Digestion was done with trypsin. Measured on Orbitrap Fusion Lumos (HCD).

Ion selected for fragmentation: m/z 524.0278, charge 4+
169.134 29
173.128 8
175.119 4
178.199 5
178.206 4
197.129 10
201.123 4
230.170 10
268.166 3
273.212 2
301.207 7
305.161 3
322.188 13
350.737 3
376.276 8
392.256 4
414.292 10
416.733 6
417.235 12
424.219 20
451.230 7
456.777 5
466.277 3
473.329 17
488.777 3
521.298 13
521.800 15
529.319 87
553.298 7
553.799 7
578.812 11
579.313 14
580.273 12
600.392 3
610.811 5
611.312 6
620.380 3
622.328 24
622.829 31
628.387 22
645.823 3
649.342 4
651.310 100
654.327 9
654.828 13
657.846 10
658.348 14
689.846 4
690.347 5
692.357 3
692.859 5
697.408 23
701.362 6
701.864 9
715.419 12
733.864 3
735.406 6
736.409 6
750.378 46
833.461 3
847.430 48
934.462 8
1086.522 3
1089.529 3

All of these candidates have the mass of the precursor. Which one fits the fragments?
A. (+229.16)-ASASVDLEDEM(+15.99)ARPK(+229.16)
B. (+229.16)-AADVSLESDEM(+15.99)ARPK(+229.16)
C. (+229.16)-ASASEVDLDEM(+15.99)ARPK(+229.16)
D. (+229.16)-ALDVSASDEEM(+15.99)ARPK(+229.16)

D - (+229.16)-ALDVSASDEEM(+15.99)ARPK(+229.16).

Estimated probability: 0.99
Fragment annotation:
ion	m/z
tag ion	230.170
a1	273.212
b1	301.207
y4^2+	350.737
y1	376.276
b2	414.292
y6-CH4SO^2+	456.777
y2	473.329
y6^2+	488.777
y7-CH4SO^2+	521.298
y7-CH4SO^2+ isotope	521.800
b3	529.319
y7^2+	553.298
y7^2+ isotope	553.799
y8-CH4SO^2+	578.812
y8-CH4SO^2+ isotope	579.313
a4	600.392
y8^2+	610.811
y8^2+ isotope	611.312
y9-CH4SO^2+	622.328
y9-CH4SO^2+ isotope	622.829
b4	628.387
y9^2+	654.327
y9^2+ isotope	654.828
y10-CH4SO^2+	657.846
y10-CH4SO^2+ isotope	658.348
y10^2+	689.846
y10^2+ isotope	690.347
b5-H2O	697.408
b5	715.419